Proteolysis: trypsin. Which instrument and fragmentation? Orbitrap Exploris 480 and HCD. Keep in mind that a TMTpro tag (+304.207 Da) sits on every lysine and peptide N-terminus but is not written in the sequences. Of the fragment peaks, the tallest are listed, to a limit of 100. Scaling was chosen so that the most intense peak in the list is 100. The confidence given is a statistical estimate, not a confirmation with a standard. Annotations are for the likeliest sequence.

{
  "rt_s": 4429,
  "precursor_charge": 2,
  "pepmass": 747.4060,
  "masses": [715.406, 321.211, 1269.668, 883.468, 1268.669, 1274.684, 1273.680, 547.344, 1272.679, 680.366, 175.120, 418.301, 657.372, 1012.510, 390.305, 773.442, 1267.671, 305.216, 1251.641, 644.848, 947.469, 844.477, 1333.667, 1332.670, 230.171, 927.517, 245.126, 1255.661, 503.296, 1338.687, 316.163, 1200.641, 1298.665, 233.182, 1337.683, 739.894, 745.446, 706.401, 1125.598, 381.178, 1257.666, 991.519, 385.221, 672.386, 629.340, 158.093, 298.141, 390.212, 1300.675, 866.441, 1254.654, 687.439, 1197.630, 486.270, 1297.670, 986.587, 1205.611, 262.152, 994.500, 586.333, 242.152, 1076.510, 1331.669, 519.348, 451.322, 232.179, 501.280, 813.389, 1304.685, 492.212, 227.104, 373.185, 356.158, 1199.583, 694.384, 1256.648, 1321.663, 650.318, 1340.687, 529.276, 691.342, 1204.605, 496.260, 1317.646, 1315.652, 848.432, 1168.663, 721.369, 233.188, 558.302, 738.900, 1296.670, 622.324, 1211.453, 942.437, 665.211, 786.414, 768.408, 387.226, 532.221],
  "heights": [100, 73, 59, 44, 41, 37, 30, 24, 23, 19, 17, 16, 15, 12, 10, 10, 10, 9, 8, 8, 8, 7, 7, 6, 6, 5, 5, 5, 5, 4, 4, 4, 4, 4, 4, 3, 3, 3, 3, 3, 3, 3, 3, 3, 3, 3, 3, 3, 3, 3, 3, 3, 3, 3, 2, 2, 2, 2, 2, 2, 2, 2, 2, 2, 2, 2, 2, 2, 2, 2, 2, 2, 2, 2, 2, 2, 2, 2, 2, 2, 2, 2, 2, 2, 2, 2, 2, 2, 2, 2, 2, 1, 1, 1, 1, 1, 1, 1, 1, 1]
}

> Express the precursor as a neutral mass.
It comes to 1492.797 Da, via (m/z − 1.00728) × 2.

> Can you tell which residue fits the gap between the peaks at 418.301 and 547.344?
Delta = 129.043; match: glutamate (E) (residue mass 129.043).

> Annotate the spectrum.
ion	m/z
prec-CH4SO++	715.406
y(8)-CH4SO+	883.468
b(2)+	547.344
y(1)+	175.120
b(1)+	418.301
y(6)-CH4SO+	657.372
y(9)-CH4SO+	1012.510
a(1)+	390.305
b(4)+	773.442
cleaved tag	305.216
y(8)+	947.469
b(5)+	844.477
b(6)-CH4SO+	927.517
y(2)-NH3+	245.126
y(4)+	503.296
a(4)+	745.446
b(6)+	991.519
y(1)-NH3+	158.093
y(3)+	390.212
y(4)-NH3+	486.270
y(2)+	262.152
y(5)-CH4SO+	586.333
y(9)+	1076.510
a(2)+	519.348
y(3)-NH3+	373.185
b(8)-CH4SO+	1168.663
y(6)+	721.369
y(7)-CH4SO+	786.414

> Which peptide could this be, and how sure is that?
IEPEAM[Oxidation]LQSR
Confidence: very strong, 99%

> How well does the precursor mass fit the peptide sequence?
The error is +6.3 ppm, given a calculated m/z of 747.4013.

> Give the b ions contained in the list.
b1, b2, b4, b5 and b6.

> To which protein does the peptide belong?
Band 4.1-like protein 1 (Epb41l1, Q9Z2H5), residues 710 to 719.

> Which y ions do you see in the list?
y1, y2, y3, y4, y6, y8 and y9.